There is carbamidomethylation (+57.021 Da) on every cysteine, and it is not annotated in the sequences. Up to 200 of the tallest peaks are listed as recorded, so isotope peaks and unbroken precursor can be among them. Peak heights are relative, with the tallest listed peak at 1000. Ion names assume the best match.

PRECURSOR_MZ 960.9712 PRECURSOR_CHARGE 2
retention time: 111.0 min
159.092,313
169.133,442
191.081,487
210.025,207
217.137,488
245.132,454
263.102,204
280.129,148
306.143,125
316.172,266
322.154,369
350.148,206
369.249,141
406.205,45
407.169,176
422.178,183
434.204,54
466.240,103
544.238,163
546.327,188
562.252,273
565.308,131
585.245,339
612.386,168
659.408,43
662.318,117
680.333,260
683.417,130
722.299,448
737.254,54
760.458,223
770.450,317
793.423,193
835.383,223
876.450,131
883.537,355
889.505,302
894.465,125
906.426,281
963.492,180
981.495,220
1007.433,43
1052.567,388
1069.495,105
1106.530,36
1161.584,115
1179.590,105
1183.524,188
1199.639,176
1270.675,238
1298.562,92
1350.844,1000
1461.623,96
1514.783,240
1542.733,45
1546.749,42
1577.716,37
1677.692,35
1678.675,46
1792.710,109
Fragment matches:
* 280.13 = y2 +NF
* 466.24 = b4
* 565.31 = b5 +V
* 680.33 = b6 +D
* 793.42 = b7 +I
* 894.47 = b8 +T
* 981.50 = b9 +S
* 1179.59 = b11 +PT
* 1542.73 = b14 +FTD
* 263.10 = y2-NH3
* 662.32 = b6-H2O
* 876.45 = b8-H2O
* 963.49 = b9-H2O
* 1161.58 = b11-H2O
Match: HTLNVDITSPTFTDVNF
Confidence in the match: high, 99%
Modified residues: none
Theoretical neutral mass: 1919.9265 Da
Precursor error: +0.7 ppm
Bond coverage: 9 of 16
Neutral mass: 1919.928 Da
Specificity: one end was not made by the enzyme
Residues the ladder does not order: H1-N4, P10-T11, F12-D14, N16-F17

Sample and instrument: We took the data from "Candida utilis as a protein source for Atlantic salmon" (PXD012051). The sample analysed here came from Salmo salar. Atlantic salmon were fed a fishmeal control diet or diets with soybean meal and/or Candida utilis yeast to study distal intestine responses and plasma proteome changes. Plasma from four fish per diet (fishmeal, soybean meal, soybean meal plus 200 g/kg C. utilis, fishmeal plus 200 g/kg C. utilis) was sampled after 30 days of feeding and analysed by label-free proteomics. The proteins were cleaved with trypsin. Mass spectrometer: Q Exactive.